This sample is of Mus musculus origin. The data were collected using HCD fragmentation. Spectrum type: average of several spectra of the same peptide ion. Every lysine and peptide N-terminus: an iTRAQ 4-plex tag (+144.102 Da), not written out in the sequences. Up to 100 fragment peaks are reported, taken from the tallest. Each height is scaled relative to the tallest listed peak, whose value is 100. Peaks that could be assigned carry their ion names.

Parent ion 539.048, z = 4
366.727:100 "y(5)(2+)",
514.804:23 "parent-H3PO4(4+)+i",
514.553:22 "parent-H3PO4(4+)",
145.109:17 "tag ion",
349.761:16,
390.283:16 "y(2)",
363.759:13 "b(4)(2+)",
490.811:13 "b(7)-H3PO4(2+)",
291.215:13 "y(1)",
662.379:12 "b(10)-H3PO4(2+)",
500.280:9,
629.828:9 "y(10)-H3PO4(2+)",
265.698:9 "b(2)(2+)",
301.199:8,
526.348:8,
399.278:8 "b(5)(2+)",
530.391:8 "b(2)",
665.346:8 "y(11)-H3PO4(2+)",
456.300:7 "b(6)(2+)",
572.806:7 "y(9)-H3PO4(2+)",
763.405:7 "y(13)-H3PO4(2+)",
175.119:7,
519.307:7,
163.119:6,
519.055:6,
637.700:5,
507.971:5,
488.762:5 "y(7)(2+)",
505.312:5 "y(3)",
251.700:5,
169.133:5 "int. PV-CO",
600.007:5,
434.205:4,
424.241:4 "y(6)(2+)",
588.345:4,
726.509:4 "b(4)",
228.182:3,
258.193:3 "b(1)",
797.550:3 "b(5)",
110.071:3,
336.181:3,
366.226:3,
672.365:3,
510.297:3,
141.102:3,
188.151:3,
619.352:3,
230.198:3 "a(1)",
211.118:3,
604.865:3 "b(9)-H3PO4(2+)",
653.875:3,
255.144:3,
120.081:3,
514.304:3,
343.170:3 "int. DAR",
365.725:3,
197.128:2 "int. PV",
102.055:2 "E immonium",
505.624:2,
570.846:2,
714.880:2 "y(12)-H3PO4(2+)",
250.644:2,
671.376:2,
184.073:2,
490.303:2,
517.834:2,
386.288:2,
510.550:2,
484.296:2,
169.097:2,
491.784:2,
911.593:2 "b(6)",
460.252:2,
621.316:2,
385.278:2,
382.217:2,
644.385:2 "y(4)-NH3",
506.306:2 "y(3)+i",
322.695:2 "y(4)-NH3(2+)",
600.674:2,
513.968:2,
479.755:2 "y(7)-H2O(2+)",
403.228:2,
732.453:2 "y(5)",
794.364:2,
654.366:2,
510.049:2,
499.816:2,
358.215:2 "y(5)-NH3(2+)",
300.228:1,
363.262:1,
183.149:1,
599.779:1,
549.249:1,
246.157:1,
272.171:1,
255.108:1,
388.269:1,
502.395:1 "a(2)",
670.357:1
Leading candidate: LKPVANS[Phospho]VEDARDVK (0.99)
Modified residues: phosphorylation on S7 | Calculated mass: 2152.1619 Da | Protein: Raftlin (Rftn1, Q6A0D4) | Protein positions: 177-191 | Organism: Mus musculus